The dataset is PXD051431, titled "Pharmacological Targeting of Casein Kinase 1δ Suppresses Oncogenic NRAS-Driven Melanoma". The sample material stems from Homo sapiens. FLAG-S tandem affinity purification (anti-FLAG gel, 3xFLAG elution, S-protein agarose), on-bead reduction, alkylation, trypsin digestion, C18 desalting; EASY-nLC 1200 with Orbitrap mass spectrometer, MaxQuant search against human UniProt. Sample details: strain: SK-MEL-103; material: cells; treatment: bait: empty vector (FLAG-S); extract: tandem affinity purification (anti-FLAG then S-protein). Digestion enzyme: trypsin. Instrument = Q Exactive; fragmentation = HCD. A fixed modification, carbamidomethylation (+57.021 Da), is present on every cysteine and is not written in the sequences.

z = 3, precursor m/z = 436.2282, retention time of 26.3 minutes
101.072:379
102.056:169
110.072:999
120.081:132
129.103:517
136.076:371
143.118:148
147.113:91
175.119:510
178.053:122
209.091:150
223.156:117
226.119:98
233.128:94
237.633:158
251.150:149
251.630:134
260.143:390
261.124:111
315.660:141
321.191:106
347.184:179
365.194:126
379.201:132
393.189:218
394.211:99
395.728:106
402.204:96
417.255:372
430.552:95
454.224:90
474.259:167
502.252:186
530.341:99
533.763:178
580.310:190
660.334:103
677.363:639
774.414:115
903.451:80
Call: HINHQPYLER
Certainty: very high, 99%
Mods: none | Formula: C58H87N19O16 | Calculated monoisotopic mass: 1305.6578 Da | Precursor error: +3.8 ppm | Intensity explained: 61% | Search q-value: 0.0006 | Observed mass: 1305.663 Da
Explained peaks: 175.119: y1, 580.310: y4, 677.363: y5, 251.150: b2, 365.194: b3, 502.252: b4, 251.630: b4^2, 315.660: b5^2, 660.334: y5-NH3, 394.211: y6-H2O^2, 347.184: b3-H2O, 223.156: a2, 474.259: a4, 430.552: precursor-NH3^3, 226.119: internal-QP, 233.128: internal-PY-CO, 261.124: internal-PY, 101.072: Q immonium, 102.056: E immonium, 110.072: H immonium, 136.076: Y immonium